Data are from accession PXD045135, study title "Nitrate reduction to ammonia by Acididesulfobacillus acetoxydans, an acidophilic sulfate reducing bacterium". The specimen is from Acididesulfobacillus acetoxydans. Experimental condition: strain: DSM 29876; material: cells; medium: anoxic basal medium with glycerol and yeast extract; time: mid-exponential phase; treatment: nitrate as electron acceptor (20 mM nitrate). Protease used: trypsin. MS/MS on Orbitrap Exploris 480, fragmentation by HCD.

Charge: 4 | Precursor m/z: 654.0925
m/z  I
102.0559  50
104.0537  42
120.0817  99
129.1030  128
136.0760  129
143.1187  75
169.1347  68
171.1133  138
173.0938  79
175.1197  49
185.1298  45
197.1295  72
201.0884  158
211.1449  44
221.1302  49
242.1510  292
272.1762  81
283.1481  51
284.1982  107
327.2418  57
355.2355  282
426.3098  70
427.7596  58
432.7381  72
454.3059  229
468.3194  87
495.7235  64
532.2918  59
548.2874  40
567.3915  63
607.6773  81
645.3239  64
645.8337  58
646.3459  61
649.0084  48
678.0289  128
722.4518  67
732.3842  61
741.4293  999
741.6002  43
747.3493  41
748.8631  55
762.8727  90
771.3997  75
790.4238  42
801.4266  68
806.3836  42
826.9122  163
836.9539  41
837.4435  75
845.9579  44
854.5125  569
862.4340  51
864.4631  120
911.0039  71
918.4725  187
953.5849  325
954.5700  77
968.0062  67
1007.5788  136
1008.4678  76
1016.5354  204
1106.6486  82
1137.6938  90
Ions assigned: 175.1197 is y1 +R, 747.3493 is y5, 801.4266 is y12^2, 836.9539 is y13^2 +A, 918.4725 is y14^2 +Y, 968.0062 is y15^2 +V, 1016.5354 is y16^2 +P, 678.0289 is y16^3, 732.3842 is y17^3 +Y, 171.1133 is b2 +LG, 143.1187 is a2, 102.0559 is immonium E, 120.0817 is immonium F, 136.0760 is immonium Y
Candidates:
- LGTFYPVYALQEKEVKEWQER (confidence 90%)
Molecular formula: C122H181N29O35
Calculated monoisotopic mass: 2612.3275 Da
Precursor error: +5.1 ppm
Intensity explained: 18%
Backbone bonds with an ion: 9 of 20
From protein: 4Fe4S-binding SPASM domain protein (DEACI_2036, A0A8S0WGU8)
Position in protein: 372-392
Measured neutral mass: 2612.341 Da